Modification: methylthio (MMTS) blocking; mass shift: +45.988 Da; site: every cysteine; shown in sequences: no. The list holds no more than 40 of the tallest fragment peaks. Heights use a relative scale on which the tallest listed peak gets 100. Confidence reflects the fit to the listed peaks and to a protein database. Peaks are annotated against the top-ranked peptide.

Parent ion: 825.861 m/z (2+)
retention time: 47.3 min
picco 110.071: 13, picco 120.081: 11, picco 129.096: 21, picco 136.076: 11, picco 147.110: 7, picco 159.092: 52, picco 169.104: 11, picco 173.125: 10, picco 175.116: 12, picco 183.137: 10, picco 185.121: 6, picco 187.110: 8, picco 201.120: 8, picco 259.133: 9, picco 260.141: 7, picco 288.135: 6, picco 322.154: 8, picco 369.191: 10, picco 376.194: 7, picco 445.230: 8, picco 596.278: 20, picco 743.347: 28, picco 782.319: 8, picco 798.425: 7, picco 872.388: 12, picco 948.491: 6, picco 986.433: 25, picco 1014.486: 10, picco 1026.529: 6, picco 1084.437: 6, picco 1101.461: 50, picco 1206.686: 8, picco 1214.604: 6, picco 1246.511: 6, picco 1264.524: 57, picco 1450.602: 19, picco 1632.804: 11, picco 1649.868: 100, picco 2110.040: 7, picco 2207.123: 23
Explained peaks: 175.116 y1; 376.194 y3; 596.278 y5; 743.347 y6; 872.388 y7; 986.433 y8; 1101.461 y9; 1264.524 y10; 1450.602 y11; 1084.437 y9-NH3; 1246.511 y10-H2O; 369.191 b3-H2O; 260.141 internal TW-CO; 288.135 internal TW; 120.081 imm. F; 136.076 imm. Y; 159.092 imm. W
ID: VTWYDNEFGYSNR
Match confidence: near certain
Elemental formula: C75H99N19O24 | Monoisotopic mass: 1649.7110 Da | Share of listed intensity explained: 52% | Backbone bonds with an ion: 9 of 12 | Observed mass: 1649.707 Da | Order not shown by the fragments: V1-T2, G9-Y10, S11-N12

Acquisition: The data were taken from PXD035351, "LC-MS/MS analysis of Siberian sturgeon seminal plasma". The sample was sourced from Acipenser baerii. The sample: material: seminal plasma; treatment: LH-RH injection. Proteolytic enzyme: trypsin. The measurements were made on Orbitrap Exploris 480.